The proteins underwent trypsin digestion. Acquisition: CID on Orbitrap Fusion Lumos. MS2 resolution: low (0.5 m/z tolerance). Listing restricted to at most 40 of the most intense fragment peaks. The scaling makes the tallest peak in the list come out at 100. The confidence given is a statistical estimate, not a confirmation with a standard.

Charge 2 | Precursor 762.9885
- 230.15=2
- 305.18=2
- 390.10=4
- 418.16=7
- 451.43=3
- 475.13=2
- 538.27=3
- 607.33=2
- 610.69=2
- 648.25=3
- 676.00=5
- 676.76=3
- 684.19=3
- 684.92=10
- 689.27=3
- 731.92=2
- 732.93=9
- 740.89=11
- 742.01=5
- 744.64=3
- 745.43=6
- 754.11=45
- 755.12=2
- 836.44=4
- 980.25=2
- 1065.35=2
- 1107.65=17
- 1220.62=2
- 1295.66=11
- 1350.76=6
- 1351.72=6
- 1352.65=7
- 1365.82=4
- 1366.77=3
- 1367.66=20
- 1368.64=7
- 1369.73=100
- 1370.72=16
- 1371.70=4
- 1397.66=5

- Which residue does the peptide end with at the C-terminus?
  Arginine, R.

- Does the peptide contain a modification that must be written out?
  Yes. Reportable: a TMTpro tag on the N-terminus and a TMTpro tag on K7.

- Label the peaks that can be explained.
  390.10 is a1, 418.16 is b1, 607.33 is y2, 689.27 is b4, 754.11 is p-H2O++, 836.44 is y4, 1107.65 is y7, 1350.76 is b7, 1351.72 is b7 isotope

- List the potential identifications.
  (+304.21)-LGTLTQK(+304.21)R, 95%

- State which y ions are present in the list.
  y2, y4 and y7.